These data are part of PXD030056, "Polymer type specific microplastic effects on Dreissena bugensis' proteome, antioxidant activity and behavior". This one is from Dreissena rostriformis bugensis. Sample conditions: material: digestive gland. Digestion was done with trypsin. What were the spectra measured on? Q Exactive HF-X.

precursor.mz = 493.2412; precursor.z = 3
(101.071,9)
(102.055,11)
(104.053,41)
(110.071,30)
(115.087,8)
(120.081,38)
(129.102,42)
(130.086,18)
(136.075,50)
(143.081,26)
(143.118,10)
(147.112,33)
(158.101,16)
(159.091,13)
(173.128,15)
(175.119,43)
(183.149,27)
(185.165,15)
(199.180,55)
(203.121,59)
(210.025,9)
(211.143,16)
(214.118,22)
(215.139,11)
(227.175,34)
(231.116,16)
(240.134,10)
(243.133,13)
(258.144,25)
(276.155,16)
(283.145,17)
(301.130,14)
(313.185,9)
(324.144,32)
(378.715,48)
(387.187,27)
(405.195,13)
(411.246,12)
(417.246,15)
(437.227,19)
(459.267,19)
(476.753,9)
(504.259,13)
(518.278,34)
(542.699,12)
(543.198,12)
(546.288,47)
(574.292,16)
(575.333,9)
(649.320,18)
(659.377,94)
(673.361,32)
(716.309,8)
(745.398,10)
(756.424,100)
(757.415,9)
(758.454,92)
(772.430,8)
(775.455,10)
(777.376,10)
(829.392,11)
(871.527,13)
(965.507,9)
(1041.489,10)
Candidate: IWHYTGAMLEEK
P(correct): 99%
PTMs: none | Calculated monoisotopic mass: 1476.7071 Da | Neutral mass: 1476.702 Da | Stretches of unproven order: I1-H3, Y4-T5, G6-A7
Assigned peaks: 147.112: y1 | 276.155: y2 | 405.195: y3 | 518.278: y4 | 649.320: y5 | 777.376: y7 | 1041.489: y9 | 437.227: b3 | 829.392: b7 | 129.102: y1-H2O | 130.086: y1-NH3 | 258.144: y2-H2O | 387.187: y3-H2O | 102.055: Imm-E | 104.053: Imm-M | 110.071: Imm-H | 136.075: Imm-Y | 159.091: Imm-W